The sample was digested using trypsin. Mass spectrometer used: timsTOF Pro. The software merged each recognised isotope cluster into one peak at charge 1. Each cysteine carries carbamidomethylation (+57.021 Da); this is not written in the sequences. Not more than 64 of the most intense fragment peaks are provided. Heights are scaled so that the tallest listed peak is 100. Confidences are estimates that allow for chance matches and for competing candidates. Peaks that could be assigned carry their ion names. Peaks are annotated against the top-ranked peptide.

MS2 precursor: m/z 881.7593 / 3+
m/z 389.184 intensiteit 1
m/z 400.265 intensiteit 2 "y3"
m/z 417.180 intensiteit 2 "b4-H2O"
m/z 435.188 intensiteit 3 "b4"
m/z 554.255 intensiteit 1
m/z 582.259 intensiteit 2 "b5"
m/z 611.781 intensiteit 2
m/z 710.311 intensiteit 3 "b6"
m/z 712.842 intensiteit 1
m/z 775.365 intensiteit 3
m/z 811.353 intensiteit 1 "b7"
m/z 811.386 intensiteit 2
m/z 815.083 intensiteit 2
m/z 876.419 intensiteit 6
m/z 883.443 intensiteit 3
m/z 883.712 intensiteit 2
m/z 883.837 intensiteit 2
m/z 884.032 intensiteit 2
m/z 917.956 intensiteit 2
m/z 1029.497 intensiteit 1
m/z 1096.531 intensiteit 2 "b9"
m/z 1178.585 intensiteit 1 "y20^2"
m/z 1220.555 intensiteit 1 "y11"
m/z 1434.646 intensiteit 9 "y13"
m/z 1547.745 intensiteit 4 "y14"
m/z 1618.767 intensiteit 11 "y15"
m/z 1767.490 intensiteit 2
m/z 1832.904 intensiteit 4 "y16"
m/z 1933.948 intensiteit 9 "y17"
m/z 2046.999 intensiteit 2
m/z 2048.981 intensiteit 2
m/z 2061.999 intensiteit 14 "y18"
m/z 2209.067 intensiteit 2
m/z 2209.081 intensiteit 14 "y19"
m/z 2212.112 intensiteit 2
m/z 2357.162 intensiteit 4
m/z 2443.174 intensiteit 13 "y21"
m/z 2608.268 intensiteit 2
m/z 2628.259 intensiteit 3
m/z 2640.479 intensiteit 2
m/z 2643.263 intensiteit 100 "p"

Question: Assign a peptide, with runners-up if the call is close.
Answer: AESFFQTK[+86.0368]ALDVSASDEEMARPK
Posterior probability: 90%

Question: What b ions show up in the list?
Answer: b4, b5, b6, b7 and b9.

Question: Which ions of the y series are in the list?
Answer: y3, y11, y13, y14, y15, y16, y17, y18, y19, y20 and y21.